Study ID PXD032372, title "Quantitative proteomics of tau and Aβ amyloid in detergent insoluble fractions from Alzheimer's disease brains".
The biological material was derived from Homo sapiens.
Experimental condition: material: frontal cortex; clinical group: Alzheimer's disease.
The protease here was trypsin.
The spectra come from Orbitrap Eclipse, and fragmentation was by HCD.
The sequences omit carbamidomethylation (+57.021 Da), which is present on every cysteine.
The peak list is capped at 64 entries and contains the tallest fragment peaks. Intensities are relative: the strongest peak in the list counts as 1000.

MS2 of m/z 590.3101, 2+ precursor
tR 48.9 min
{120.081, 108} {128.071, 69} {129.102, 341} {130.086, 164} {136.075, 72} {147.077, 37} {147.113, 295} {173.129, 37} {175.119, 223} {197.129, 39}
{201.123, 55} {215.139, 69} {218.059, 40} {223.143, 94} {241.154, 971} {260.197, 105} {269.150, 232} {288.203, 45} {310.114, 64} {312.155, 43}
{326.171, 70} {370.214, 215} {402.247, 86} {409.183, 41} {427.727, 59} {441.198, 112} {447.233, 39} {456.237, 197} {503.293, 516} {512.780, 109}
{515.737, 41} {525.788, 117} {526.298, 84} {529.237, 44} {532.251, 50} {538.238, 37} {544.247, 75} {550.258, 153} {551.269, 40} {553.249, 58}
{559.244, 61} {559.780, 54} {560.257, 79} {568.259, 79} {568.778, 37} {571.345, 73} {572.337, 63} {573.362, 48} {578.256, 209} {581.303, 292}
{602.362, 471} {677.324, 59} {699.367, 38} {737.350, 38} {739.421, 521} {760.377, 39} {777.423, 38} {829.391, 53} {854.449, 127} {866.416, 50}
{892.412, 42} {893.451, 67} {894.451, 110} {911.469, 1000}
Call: (-17.03)-QITDHTVNLR
Match probability: 0.80
Next best: (-17.03)-QITDHVTNLR (0.15)
The order of two neighbouring residues is in doubt.
Annotated peaks for the leading candidate: 175.12 y1; 197.13 a2; 288.20 y2; 326.17 b3; 370.21 y6^2; 402.25 y3; 427.73 y7^2; 441.20 b4; 525.79 y9-H2O^2; 550.26 a5; 578.26 b5; 581.30 prec-H2O^2; 602.36 y5; 739.42 y6; 854.45 y7; 892.41 b8